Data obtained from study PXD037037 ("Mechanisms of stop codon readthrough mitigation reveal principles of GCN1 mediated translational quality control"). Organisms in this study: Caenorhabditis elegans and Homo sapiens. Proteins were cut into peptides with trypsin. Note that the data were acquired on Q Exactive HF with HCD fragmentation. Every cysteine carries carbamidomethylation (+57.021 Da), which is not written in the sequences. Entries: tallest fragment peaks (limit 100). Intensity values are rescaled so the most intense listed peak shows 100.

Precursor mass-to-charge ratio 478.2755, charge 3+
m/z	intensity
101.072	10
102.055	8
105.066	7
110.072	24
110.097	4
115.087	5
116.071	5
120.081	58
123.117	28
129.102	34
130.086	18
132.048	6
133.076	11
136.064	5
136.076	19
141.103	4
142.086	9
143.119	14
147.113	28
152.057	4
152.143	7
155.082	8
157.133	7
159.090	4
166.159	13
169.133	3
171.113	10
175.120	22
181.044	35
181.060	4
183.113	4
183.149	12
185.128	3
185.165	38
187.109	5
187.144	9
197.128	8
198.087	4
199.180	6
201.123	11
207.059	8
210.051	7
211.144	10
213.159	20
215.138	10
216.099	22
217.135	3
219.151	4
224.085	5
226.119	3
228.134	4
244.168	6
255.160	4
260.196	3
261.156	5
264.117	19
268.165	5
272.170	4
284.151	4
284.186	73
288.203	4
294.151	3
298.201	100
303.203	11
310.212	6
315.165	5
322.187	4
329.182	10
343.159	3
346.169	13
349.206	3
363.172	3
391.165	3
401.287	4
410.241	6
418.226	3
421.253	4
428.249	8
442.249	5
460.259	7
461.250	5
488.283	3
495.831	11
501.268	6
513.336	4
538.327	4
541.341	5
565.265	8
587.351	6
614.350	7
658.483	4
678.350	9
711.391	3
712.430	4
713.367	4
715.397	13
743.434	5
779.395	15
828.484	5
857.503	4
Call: IVSQLLTLM(ox)DGVK [very high, 99%]
Modifications: oxidation on M9
Molecular formula: C63H113N15O20S
Matched intensity: 23%
Bond coverage: 9 of 12
From protein: Transitional endoplasmic reticulum ATPase homolog 1 (cdc-48.1, P54811)
Fragment matches: {"imm(Q)": 101.072, "y(1)-H2O+": 129.102, "y(1)-NH3+": 130.086, "y(1)+": 147.113, "a(2)+": 185.165, "b(2)+": 213.159, "y(3)+": 303.203, "b(4)-H2O+": 410.241, "y(4)+": 418.226, "b(4)+": 428.249, "y(5)-CH4SO+": 501.268, "a(5)+": 513.336, "b(5)+": 541.341, "y(5)+": 565.265, "y(6)-CH4SO+": 614.350, "y(6)+": 678.350, "y(7)-CH4SO+": 715.397, "y(7)+": 779.395, "y(8)-CH4SO+": 828.484}